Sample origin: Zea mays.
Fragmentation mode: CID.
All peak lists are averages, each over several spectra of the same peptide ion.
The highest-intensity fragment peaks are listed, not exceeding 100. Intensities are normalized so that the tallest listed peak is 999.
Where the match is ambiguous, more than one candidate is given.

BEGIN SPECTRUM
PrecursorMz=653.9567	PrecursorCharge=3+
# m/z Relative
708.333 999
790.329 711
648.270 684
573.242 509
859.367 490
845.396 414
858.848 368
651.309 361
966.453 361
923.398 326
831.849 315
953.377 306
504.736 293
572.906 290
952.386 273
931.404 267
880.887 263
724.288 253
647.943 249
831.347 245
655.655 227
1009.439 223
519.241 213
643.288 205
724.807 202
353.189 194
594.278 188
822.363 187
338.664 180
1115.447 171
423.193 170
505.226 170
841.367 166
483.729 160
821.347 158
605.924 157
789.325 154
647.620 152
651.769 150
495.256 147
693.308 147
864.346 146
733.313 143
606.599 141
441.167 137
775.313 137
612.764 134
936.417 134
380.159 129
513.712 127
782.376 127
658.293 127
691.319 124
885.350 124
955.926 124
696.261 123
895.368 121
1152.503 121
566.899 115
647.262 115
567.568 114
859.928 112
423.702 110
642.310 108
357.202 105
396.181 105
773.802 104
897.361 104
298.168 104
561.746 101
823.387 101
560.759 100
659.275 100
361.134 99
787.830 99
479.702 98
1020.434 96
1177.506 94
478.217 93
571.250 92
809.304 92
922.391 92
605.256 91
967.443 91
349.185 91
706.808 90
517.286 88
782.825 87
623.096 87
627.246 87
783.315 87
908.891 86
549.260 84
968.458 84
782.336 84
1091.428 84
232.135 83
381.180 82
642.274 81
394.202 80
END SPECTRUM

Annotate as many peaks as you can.
232.135  y(2) +GR
594.278  y(5) +TNF
651.309  y(6) +G
708.333  y(7) +G
845.396  y(8) +H
423.193  y(8)(2+)
504.736  y(9)(2+) +Y
651.769  y(11)(2+) +YM
733.313  y(12)(2+) +Y
790.329  y(13)(2+) +N
858.848  y(14)(2+) +H
572.906  y(14)(3+)
605.924  y(15)(3+) +V
381.180  b(4)
658.293  b(6) +NY
821.347  b(7) +Y
952.386  b(8) +M
1115.447  b(9) +Y
691.319  y(7)-NH3
561.746  y(10)-NH3(2+)
643.288  y(11)-NH3(2+)
724.288  y(12)-H2O(2+)
724.807  y(12)-NH3(2+)
478.217  b(5)-NH3
782.336  b(14)-H2O(2+)
782.825  b(14)-NH3(2+)
353.189  a(4)
647.943  prec-H2O(3+)
648.270  prec-NH3(3+)
441.167  int. NYY
573.242  y(14)(3+) M+1
783.315  b(14)-NH3(2+) M+1
953.377  b(8) M+1

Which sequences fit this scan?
{"GSVHNYYMYHGGTNFGR": 0.99}